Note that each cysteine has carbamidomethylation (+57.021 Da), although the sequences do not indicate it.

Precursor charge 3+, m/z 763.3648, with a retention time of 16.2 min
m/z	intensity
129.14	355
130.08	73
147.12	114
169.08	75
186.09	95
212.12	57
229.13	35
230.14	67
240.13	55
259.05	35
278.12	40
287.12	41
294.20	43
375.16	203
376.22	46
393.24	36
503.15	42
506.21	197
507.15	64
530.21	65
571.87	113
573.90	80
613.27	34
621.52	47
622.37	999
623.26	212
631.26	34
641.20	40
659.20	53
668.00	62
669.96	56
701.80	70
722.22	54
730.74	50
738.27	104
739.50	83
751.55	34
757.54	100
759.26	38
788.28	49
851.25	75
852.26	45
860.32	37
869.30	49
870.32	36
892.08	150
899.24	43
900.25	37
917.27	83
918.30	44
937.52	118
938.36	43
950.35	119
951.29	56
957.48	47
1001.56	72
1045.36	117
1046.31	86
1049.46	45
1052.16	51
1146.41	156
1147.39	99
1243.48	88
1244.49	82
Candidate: ANTKDEEEKPPVVETDMPMK [very strong, 99%]
Elemental formula: C96H158N24O36S2
Mass error: +0.6 ppm
Explained intensity: 76%
Bond coverage: 17 of 19
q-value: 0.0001
Protein's organism: Drosophila melanogaster
Precursor neutral mass: 2287.073 Da
Residues the ladder does not order: A1-N2, T15-D16
Peaks accounted for:
622.37  y11(2+)
129.14  y1-H2O
375.16  y3
506.21  y4
1146.41  y10
892.08  b16(2+)
950.35  y8
937.52  y16(2+)
1045.36  b9
147.12  y1
571.87  b10(2+)
757.54  precursor-H2O(3+)
1147.39  y10+i
186.09  b2
1243.48  y11
1046.31  b9+i
917.27  b8
1244.49  y11+i
573.90  y10(2+)
851.25  y7
1001.56  y17(2+)
530.21  b5
507.15  y4+i
951.29  y8+i
669.96  b12(2+)
722.22  y6
659.20  b6
1052.16  y18(2+)
788.28  b7
957.48  b17(2+)
376.22  y3+i
1049.46  y9
852.26  y7+i
918.30  b8+i
899.24  b8-H2O
287.12  b3
278.12  y2
641.20  b6-H2O
259.05  a3
631.26  a6

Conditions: Species listed for the study: Drosophila melanogaster and Homo sapiens. Sample conditions: strain: S2. enzyme=trypsin. Mass spectrometer used: Orbitrap Fusion. Fragment tolerance: 0.5 m/z.